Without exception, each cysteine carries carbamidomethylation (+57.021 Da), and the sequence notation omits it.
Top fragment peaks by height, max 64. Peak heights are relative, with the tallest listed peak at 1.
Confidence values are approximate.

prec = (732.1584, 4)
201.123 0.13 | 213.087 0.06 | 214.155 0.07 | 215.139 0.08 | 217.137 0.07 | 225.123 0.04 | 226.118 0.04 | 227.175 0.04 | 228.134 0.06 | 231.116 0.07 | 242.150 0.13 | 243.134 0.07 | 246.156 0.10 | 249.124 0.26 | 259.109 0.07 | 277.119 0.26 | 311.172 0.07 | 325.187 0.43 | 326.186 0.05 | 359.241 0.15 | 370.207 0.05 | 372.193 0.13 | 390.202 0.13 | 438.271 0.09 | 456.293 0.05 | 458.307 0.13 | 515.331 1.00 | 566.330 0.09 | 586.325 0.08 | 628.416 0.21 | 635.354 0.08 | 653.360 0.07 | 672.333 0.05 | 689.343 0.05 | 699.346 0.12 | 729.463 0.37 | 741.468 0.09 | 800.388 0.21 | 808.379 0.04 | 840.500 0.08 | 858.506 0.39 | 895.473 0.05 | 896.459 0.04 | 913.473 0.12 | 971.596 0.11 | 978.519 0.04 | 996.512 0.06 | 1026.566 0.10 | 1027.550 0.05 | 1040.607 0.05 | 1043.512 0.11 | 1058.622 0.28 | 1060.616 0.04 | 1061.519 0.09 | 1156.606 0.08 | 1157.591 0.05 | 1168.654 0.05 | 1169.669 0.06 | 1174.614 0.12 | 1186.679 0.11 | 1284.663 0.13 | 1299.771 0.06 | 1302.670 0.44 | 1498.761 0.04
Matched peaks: 246.16 [y2]; 359.24 [y3]; 458.31 [y4]; 515.33 [y5]; 628.42 [y6]; 729.46 [y7]; 858.51 [y8]; 971.60 [y9]; 1058.62 [y10]; 1186.68 [y11]; 1299.77 [y12]; 277.12 [b2]; 390.20 [b3]; 1061.52 [b9]; 1174.61 [b10]; 1302.67 [b11]; 840.50 [y8-H2O]; 1040.61 [y10-H2O]; 259.11 [b2-H2O]; 372.19 [b3-H2O]; 586.33 [b5-H2O]; 1043.51 [b9-H2O]; 1156.61 [b10-H2O]; 1157.59 [b10-NH3]; 1284.66 [b11-H2O]; 249.12 [a2]; 201.12 [internal SL]; 214.16 [internal LQ-CO]; 215.14 [internal LT]; 225.12 [internal LE-H2O]; 226.12 [internal QP]; 227.18 [internal LL]; 228.13 [internal VQ]; 242.15 [internal LQ]; 243.13 [internal LE]; 325.19 [internal QPV]; 370.21 [internal QIQ]; 438.27 [internal LQPV]; 566.33 [internal PVQIQ]; 653.36 [internal PVQIQS]
Potential peptides:
1. EFLLTGREDLQPVQIQSLETLGVLAR	99%
Modified residues: none | Elemental formula: C130H217N35O41 | Theoretical neutral mass: 2924.5971 Da | Bonds covered: 16 of 25 | Protein: Importin-4 (IPO4, Q8TEX9) | Residues: 528-553

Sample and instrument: Species of origin: Homo sapiens. The sample: material: cell line; strain: JHOS4. The proteins had been digested by trypsin. The fragments were produced by HCD.